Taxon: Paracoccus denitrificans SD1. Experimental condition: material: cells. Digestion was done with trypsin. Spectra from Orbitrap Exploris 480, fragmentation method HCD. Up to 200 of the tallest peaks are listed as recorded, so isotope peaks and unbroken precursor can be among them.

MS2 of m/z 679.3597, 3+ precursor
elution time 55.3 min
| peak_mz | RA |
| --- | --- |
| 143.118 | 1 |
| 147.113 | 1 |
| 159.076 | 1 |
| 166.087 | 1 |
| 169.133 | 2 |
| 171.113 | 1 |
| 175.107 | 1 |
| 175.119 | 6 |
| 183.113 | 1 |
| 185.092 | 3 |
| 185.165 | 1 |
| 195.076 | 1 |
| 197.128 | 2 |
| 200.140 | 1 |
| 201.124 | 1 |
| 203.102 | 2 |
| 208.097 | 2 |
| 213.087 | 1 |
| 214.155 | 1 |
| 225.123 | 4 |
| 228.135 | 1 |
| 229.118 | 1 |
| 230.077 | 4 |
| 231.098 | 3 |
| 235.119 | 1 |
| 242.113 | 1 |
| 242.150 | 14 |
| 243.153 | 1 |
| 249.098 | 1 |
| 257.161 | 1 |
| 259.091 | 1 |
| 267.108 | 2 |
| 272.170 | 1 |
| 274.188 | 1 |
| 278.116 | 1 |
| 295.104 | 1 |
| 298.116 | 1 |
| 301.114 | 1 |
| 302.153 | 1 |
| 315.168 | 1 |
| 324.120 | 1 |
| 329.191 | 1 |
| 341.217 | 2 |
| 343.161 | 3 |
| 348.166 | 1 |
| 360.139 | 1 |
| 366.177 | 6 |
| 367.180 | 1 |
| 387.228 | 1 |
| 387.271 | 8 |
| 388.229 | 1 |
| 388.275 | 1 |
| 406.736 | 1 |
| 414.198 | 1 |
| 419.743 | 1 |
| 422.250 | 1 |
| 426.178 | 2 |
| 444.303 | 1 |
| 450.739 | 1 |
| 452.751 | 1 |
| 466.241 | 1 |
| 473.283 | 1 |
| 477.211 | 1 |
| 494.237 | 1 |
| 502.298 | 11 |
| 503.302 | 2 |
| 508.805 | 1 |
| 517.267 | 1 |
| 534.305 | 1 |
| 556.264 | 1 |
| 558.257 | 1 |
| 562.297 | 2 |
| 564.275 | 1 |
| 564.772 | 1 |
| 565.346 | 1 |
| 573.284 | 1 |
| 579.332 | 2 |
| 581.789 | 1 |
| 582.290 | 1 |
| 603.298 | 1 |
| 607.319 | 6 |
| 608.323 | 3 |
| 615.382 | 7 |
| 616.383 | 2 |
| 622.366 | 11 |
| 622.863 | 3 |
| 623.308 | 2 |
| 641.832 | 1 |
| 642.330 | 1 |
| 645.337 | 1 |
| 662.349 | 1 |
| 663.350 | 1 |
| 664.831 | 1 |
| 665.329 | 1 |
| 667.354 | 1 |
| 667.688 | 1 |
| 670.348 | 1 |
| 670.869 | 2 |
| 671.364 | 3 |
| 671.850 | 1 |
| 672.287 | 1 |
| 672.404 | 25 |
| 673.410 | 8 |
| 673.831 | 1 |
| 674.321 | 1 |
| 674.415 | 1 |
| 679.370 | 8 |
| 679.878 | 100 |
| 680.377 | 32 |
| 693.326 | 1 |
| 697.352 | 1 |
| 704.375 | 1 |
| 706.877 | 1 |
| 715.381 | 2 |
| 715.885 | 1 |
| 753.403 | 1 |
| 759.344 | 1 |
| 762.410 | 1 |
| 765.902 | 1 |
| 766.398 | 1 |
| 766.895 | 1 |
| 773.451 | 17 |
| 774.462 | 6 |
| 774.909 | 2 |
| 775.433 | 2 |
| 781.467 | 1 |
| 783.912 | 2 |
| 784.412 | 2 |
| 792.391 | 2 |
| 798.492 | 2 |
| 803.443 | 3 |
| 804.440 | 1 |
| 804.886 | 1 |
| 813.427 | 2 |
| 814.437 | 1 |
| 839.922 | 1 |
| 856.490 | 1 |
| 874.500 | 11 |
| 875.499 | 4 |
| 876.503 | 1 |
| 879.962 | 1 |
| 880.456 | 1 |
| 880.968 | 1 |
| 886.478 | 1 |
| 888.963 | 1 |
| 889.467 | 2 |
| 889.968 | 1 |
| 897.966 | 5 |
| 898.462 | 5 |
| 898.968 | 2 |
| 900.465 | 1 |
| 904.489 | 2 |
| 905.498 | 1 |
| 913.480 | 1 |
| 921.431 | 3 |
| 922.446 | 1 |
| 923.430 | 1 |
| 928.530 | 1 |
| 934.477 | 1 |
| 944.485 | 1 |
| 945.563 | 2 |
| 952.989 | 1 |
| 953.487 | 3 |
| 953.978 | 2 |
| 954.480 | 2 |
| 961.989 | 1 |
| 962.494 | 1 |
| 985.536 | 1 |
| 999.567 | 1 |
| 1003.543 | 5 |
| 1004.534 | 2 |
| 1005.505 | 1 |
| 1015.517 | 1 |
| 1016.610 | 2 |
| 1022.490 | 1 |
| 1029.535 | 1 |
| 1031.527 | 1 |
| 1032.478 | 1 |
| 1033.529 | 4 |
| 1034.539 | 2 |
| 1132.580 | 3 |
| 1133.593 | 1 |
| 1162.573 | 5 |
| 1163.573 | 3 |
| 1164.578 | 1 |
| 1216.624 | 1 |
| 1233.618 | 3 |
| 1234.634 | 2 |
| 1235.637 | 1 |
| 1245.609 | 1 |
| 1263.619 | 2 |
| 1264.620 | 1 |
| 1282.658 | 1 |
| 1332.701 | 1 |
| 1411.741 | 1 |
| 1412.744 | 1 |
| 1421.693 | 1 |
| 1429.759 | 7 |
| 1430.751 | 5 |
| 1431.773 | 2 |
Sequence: LQVEHPVTEETTGIDLVR
Confidence: 0.99
Modifications: none; Elemental formula: C88H146N24O31; Theoretical neutral mass: 2035.0586 Da; Backbone bonds with an ion: 17 of 17; Protein: Biotin carboxyl carrier protein / biotin carboxylase (Pden_0323, A1AYU3); Species: Paracoccus denitrificans; Neutral mass: 2035.057 Da; Order not shown by the fragments: none
Assigned peaks:
  143.118 internal GI-CO
  159.076 internal TG
  169.133 internal PV-CO
  171.113 internal GI
  175.107 internal TT-CO
  175.119 y1
  183.113 internal VT-H2O
  185.092 internal TT-H2O
  197.128 internal PV
  200.140 internal QV-CO
  201.124 internal VT
  203.102 internal TT
  213.087 internal TE-H2O
  214.155 a2
  225.123 b2-NH3
  228.135 internal QV
  229.118 internal VE
  231.098 internal TE
  235.119 internal HP
  242.150 b2
  243.153 b2 M+1
  249.098 internal EH-H2O
  257.161 y2-NH3
  259.091 internal EE
  267.108 internal EH
  274.188 y2
  341.217 b3
  348.166 internal VEH-H2O
  360.139 internal TEE
  366.177 internal VEH
  367.180 internal VEH M+1
  387.228 y7^2
  387.271 y3
  388.275 y3 M+1
  452.751 b8^2
  494.237 internal QVEH
  502.298 y4
  503.302 y4 M+1
  517.267 b9^2
  556.264 internal PVTEE
  573.284 b10-NH3^2
  581.789 b10^2
  582.290 b10^2 M+1
  607.319 b5
  608.323 b5 M+1
  615.382 y5
  616.383 y5 M+1
  623.308 b11-H2O^2
  672.404 y6
  673.410 y6 M+1
  673.831 b12-H2O^2
  674.321 b12-NH3^2
  674.415 y6 M+2
  704.375 b6
  715.381 y13^2
  715.885 y13^2 M+1
  773.451 y7
  774.462 y7 M+1
  774.909 y14-H2O^2
  783.912 y14^2
  784.412 y14^2 M+1
  803.443 b7
  804.440 b7 M+1
  839.922 y15-NH3^2
  856.490 y8-H2O
  874.500 y8
  875.499 y8 M+1
  876.503 y8 M+2
  886.478 b8-H2O
  888.963 y16-H2O^2
  897.966 y16^2
  898.462 y16^2 M+1
  898.968 y16^2 M+2
  904.489 b8
  905.498 b8 M+1
  952.989 y17-H2O^2
  953.487 y17-NH3^2
  961.989 y17^2
  962.494 y17^2 M+1
  985.536 y9-H2O
  1003.543 y9
  1015.517 b9-H2O
  1033.529 b9
  1034.539 b9 M+1
  1132.580 y10
  1133.593 y10 M+1
  1162.573 b10
  1163.573 b10 M+1
  1164.578 b10 M+2
  1245.609 b11-H2O
  1263.619 b11
  1264.620 b11 M+1
  1332.701 y12
  1411.741 y13-H2O
  1412.744 y13-H2O M+1
  1421.693 b13
  1429.759 y13
  1430.751 y13 M+1